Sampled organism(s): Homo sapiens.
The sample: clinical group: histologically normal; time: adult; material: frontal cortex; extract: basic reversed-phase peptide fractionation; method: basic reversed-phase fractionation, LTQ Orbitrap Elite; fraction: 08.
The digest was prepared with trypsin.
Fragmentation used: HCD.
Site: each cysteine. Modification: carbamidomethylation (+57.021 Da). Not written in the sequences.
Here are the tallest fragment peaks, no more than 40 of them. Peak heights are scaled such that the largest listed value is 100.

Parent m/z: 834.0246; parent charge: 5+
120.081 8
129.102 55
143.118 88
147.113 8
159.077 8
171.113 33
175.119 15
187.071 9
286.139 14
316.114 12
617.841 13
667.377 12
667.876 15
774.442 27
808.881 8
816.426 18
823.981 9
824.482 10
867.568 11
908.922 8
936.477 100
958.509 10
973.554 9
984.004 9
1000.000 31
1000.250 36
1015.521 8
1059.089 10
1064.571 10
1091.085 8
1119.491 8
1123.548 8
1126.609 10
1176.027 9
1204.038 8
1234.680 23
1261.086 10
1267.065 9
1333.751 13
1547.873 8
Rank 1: AVGEEVWHSKWYDAKEASM[Oxidation]EGIVTIVGLKPETTYAVR
Match confidence: high
Modified residues: oxidation on M19; Calculated mass: 4165.0830 Da; Error: +0.9 ppm; Share of listed intensity explained: 62%; Bonds covered: 11 of 36; Protein: Neural cell adhesion molecule 1 (NCAM1, P13591); Residues: 549-585; Protein's organism: Homo sapiens; Observed mass: 4165.087 Da; Order not fixed by the main ion series: A1-V2, G3-K10, W11-M19, E20-G21, T24-I25, G27-L28, P30-V36
Peaks accounted for:
y1	175.119
y8	936.477
y9	1064.571
y11	1234.680
y11 2+	617.841
y12	1333.751
y12 2+	667.377
y14	1547.873
y14 2+	774.442
y15 2+	823.981
y18 2+	973.554
b2	171.113
b10	1123.548
b21 2+	1204.038
a2	143.118
int AS	159.077
int GE	187.071
int VGE	286.139
int GEE	316.114
y12 2+ 13C	667.876
y15 2+ 13C	824.482